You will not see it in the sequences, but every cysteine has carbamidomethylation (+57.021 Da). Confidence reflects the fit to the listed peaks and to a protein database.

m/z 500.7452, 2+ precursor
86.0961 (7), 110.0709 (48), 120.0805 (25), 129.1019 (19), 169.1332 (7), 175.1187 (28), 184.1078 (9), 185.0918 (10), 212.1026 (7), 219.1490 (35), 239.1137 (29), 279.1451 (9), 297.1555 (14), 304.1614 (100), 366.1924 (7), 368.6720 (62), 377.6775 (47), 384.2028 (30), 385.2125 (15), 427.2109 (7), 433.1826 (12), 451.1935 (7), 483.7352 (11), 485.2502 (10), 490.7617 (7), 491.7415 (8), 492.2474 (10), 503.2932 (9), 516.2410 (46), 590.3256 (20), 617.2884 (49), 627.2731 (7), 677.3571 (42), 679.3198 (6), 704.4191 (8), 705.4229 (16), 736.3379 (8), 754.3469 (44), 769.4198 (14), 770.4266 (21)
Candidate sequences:
1. FVHTPDER: secure, 99%
PTMs: none | Calculated mass: 999.4774 Da | Explained intensity: 68% | Bond coverage: 6 of 7 | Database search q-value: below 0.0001 | Neutral mass: 999.476 Da | Residues whose order the peaks leave open: P5-D6
Explained peaks:
86.0961 7 none
110.0709 48 immonium H
120.0805 25 immonium F
129.1019 19 none
169.1332 7 none
175.1187 28 y1
184.1078 9 none
185.0918 10 none
212.1026 7 none
219.1490 35 a2
239.1137 29 internal-HT
279.1451 9 none
297.1555 14 none
304.1614 100 y2
366.1924 7 b3-H2O
368.6720 62 y6-H2O^2+
377.6775 47 y6^2+
384.2028 30 b3
385.2125 15 none
427.2109 7 y7^2+
433.1826 12 none
451.1935 7 internal-HTPD
483.7352 11 none
485.2502 10 b4
490.7617 7 none
491.7415 8 precursor-H2O^2+
492.2474 10 none
503.2932 9 none
516.2410 46 y4
590.3256 20 none
617.2884 49 y5
627.2731 7 none
677.3571 42 none
679.3198 6 b6-H2O
704.4191 8 none
705.4229 16 none
736.3379 8 y6-H2O
754.3469 44 y6
769.4198 14 none
770.4266 21 none

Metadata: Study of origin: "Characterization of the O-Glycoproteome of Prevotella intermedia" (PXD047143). The sample is from Prevotella intermedia ATCC 25611 = DSM 20706. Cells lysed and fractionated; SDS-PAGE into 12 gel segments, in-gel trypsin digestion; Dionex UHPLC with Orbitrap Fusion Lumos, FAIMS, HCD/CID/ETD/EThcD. The sample: strain: ATCC 25611. Proteolysis was carried out with trypsin. Acquired on Orbitrap Fusion Lumos.